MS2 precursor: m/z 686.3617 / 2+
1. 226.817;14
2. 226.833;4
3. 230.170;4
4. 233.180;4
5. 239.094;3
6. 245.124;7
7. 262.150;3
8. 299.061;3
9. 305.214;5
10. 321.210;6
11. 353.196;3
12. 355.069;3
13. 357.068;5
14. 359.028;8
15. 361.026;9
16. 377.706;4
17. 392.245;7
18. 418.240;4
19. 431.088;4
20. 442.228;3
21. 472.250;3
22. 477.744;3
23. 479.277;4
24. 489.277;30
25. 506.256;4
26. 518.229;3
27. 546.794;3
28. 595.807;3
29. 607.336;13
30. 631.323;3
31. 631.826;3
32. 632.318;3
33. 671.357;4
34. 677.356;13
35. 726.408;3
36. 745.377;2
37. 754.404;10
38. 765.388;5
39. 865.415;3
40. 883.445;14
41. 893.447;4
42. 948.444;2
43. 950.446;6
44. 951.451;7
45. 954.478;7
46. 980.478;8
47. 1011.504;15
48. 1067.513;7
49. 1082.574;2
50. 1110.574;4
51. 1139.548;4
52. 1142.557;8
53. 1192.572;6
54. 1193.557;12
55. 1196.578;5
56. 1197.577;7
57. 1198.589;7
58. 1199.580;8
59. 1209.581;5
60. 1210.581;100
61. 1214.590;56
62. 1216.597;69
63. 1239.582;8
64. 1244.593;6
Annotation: y2 (262.150) | y4 (418.240) | y5 (489.277) | y7 (765.388) | y8 (893.447) | y9 (980.478) | b1 (392.245) | b2 (479.277) | b3 (607.336) | b4 (754.404) | b5 (883.445) | b6 (954.478) | b7 (1011.504) | b8 (1110.574) | y2-NH3 (245.124) | y5-NH3 (472.250) | a4 (726.408) | a8 (1082.574) | prec-H2O 2+ (677.356) | tag ion (305.214)
Sequence: (+304.21)-SSQFEAGVSR
Confidence in the match: 0.99
Modified residues: a TMTpro tag on the N-terminus | Molecular formula: C52[13C]7H95N15[15N]2O20 | Monoisotopic mass: 1370.7115 Da | Share of listed intensity explained: 27% | Source protein: General secretion pathway protein C (gspC, Q6MMM7) | Residues: 53-62 | Organism: Bdellovibrio bacteriovorus | Neutral mass: 1370.709 Da | Stretches of unproven order: S9-R10

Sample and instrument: Sample species: Bdellovibrio bacteriovorus HD100. The sample: strain: HD100 and K-12 MG1655; material: cell pellet; genotype: wild type; medium: Ca/HEPES buffer. Cleaved with trypsin. Mass spectrometer: Orbitrap Fusion Lumos.